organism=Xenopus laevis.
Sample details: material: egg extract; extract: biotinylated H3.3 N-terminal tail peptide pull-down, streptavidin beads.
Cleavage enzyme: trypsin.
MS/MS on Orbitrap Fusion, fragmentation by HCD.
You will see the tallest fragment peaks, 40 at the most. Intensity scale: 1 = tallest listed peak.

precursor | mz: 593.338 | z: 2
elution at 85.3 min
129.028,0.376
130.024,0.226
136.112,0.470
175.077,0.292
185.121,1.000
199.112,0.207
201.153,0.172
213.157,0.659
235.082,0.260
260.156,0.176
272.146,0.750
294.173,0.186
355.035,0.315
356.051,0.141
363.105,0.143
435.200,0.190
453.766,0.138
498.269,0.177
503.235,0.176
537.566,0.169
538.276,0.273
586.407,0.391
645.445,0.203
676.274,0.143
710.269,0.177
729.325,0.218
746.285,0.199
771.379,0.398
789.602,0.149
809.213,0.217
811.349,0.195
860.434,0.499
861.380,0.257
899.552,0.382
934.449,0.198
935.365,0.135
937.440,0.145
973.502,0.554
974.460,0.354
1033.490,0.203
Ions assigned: 294.173 = y2, 498.269 = y4, 860.434 = y7, 973.502 = y8, 213.157 = b2, 729.325 = y6-NH3
Candidates, best first:
  VLLNTFGFFK - 90%
Mods: none
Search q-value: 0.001
Order taken from the database: V1-L2, N4-F6, G7-F8, F9-K10